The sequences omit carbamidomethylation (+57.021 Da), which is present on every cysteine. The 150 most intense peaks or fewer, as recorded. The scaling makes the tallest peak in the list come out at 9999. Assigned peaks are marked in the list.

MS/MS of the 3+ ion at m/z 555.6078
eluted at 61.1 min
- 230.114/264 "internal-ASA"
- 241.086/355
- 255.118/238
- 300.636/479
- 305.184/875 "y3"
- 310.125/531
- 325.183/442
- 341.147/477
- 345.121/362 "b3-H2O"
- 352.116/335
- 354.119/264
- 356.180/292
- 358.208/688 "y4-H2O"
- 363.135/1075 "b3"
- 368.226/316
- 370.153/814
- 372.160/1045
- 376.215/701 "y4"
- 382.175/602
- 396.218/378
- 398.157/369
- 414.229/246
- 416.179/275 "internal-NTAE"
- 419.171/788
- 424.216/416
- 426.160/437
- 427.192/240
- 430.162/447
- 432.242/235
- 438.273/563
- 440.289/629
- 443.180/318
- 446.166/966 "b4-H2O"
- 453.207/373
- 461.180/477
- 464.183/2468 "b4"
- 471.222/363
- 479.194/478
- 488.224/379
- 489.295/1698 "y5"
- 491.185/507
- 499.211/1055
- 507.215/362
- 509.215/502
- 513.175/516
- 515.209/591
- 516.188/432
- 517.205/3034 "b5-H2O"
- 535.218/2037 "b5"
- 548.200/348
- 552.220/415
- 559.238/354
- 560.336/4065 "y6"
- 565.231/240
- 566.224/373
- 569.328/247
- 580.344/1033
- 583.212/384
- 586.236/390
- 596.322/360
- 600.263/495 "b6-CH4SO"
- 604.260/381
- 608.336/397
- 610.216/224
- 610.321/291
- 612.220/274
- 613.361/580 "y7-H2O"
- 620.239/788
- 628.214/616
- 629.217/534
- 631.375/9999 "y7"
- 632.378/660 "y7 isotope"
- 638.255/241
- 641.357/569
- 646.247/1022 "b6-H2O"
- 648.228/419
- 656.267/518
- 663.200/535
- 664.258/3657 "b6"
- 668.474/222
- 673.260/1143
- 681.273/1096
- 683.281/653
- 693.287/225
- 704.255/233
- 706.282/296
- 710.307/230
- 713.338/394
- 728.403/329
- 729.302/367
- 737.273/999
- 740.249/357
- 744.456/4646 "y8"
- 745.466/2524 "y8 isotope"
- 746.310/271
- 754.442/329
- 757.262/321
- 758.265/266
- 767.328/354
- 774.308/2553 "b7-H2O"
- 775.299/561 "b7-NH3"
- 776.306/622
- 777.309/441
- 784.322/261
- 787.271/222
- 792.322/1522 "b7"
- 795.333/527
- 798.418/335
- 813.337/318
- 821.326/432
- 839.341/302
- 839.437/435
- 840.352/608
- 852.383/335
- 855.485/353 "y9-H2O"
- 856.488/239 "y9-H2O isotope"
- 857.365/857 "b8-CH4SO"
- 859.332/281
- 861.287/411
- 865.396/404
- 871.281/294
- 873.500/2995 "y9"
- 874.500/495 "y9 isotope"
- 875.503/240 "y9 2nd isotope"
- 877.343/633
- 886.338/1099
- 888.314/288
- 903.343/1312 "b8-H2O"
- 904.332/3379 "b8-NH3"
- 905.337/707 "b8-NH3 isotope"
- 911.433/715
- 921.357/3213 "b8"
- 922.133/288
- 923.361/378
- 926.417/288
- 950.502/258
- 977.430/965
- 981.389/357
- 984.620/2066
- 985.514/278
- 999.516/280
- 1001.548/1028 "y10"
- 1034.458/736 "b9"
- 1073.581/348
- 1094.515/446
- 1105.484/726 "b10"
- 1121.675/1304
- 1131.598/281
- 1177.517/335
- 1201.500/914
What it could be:
1) M(ox)TNTAEQEIAALASAK (high, 99%)
Calculated mass: 1663.8087 Da
Precursor error: -4.3 ppm
Share of listed intensity explained: 54%
Bonds covered: 11 of 15
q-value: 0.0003

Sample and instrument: Proteins were proteolysed with trypsin. The measurements were made on timsTOF Pro.